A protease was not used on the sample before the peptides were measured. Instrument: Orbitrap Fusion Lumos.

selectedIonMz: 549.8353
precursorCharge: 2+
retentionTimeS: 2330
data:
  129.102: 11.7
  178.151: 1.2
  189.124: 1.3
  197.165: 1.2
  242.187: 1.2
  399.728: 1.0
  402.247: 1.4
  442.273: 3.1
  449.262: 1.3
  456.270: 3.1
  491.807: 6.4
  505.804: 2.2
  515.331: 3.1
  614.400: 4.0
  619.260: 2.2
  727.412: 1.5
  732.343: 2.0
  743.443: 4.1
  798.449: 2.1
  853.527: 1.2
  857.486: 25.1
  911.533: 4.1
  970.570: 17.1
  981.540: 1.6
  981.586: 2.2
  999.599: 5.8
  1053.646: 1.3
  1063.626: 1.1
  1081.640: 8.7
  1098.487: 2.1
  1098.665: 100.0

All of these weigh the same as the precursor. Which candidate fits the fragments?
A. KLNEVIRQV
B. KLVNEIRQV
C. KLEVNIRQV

KLNEVIRQV, choice A.

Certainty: 0.99
Fragment matches:
- 402.247: y3
- 515.331: y4
- 614.400: y5
- 743.443: y6
- 857.486: y7
- 970.570: y8
- 242.187: b2
- 853.527: b7
- 981.586: b8
- 1098.665: p